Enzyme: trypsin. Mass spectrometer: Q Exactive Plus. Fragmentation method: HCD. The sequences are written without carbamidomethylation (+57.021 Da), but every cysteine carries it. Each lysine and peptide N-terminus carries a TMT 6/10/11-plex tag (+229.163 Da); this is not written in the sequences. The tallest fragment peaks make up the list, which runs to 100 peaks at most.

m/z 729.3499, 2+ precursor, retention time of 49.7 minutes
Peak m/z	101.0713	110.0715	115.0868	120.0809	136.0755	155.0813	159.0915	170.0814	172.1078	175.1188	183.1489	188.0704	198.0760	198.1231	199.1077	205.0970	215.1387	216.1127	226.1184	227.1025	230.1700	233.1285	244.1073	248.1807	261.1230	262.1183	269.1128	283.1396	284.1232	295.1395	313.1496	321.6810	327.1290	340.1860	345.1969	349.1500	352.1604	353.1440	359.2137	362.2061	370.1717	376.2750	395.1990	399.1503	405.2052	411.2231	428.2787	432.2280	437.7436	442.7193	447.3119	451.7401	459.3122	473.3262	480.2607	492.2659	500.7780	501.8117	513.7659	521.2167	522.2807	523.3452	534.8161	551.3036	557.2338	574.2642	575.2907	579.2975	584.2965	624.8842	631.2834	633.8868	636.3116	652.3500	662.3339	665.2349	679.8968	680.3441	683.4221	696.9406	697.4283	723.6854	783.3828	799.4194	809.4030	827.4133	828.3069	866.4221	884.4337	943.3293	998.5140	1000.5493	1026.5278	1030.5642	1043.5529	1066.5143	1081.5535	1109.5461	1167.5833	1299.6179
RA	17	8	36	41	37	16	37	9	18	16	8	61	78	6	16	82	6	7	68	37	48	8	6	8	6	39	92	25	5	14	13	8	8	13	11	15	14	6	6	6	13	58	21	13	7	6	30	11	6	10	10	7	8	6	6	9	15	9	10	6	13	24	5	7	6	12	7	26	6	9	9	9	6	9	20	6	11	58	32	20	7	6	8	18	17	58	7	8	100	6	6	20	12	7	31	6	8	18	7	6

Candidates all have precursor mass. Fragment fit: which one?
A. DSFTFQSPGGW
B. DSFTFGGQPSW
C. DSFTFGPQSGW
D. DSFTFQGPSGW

DSFTFGPQSGW, candidate C. b and y ions that find a matching peak: 8 for A, 9 for B, 12 for C and 10 for D.

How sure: 0.99
Interpreted peaks: 205.10 y1, 262.12 y2, 349.15 y3, 574.26 y5, 631.28 y6, 345.20 b1, 432.23 b2, 579.30 b3, 680.34 b4, 827.41 b5, 884.43 b6, 1109.55 b8, 244.11 y2-H2O, 557.23 y5-NH3, 662.33 b4-H2O, 809.40 b5-H2O, 866.42 b6-H2O, 551.30 a3, 652.35 a4, 799.42 a5, 1081.55 a8, 283.14 GPQ internal, 295.14 PQS-H2O internal, 313.15 PQS internal, 370.17 GPQS internal, 101.07 imm Q, 120.08 imm F, 159.09 imm W, 230.17 intact tag